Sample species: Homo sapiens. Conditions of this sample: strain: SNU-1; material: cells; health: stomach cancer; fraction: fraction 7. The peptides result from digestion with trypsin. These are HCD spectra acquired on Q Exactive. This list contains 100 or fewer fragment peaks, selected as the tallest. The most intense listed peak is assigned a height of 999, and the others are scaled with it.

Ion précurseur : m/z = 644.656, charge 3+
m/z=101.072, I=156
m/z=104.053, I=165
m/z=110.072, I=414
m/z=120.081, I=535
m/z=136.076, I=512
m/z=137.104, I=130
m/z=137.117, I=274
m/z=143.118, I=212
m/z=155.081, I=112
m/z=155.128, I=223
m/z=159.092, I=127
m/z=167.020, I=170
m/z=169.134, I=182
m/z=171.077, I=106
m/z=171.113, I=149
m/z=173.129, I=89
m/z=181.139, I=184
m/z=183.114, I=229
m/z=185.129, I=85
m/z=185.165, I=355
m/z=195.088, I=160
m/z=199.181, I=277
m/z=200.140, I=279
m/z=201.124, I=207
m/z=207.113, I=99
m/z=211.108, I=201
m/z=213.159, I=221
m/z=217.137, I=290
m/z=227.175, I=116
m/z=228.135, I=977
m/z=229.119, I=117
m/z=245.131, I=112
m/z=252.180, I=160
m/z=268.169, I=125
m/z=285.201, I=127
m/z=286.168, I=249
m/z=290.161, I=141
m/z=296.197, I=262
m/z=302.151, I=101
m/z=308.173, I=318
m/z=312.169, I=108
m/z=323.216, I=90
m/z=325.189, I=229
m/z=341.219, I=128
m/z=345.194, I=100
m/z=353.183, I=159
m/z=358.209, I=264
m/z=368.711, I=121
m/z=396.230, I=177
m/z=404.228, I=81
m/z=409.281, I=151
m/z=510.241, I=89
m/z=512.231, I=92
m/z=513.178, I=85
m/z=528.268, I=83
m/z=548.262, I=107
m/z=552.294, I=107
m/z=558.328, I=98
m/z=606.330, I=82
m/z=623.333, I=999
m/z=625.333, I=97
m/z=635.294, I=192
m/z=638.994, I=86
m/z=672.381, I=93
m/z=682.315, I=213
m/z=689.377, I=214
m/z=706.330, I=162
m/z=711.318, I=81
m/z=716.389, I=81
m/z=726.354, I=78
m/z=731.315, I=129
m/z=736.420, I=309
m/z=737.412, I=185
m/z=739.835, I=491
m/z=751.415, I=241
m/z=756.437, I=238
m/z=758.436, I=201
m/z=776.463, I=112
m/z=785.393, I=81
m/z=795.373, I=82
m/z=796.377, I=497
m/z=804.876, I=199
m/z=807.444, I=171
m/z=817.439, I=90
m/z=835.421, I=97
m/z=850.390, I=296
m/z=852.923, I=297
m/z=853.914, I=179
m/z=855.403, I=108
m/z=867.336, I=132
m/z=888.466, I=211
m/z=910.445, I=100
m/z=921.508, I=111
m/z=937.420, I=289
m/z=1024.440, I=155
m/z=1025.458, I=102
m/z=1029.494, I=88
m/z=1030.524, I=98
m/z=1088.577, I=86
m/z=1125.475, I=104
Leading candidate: HGIPFALATSSGSASFDMK(+8.01) (0.99)
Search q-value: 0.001
Organism: Homo sapiens
Precursor neutral mass: 1930.946 Da
Residues the ladder does not order: H1-G2, P4-F5, G12-S13, F16-D17
Annotation: 623.333 -> b6, 120.081 -> imm. F, 110.072 -> imm. H, 308.173 -> b3, 736.420 -> b7, 850.390 -> y8, 937.420 -> y9, 137.117 -> y1-H2O, 286.168 -> y2, 155.128 -> y1, 682.315 -> y14-NH3²⁺, 635.294 -> y5, 807.444 -> b8, 104.053 -> imm. M, 706.330 -> y6, 195.088 -> b2, 1024.440 -> y10, 290.161 -> b3-H2O, 368.711 -> b7²⁺, 312.169 -> b6²⁺, 552.294 -> b5, 548.262 -> y4, 404.228 -> b8²⁺